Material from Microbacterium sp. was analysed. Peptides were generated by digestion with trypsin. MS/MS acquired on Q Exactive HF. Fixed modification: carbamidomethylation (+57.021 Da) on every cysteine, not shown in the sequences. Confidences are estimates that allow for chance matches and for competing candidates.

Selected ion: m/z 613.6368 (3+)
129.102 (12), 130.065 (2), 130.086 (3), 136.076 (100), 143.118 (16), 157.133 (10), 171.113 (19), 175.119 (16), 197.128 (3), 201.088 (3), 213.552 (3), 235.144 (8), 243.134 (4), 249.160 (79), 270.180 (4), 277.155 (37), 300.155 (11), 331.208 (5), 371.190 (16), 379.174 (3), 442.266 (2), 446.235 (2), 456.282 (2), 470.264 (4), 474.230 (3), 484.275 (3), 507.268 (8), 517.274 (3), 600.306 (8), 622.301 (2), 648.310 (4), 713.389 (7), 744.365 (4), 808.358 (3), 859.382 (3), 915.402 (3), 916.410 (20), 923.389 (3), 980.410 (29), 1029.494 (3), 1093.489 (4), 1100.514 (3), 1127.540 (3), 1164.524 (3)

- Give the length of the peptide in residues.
  17 residues long.

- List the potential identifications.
  * LYVGLEAIGDADDKGM[+15.9949]R, 0.99

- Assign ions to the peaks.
  136.076 [immonium Y], 143.118 [int GL-CO], 171.113 [int GL], 175.119 [y1], 201.088 [int EA], 243.134 [int LE], 249.160 [a2], 270.180 [int VGL], 277.155 [b2], 300.155 [int GLE], 371.190 [int GLEA], 379.174 [y3], 507.268 [y4], 622.301 [y5], 744.365 [y7-CH4SO], 808.358 [y7], 916.410 [y9-CH4SO], 923.389 [y8], 980.410 [y9], 1029.494 [y10-CH4SO], 1093.489 [y10], 1164.524 [y11]
Probably co-isolated: VDDDQRWVILGPNGAGK [z=3] - 446.235 [y5], 600.306 [y7], 713.389 [y8], 1127.540 [b9]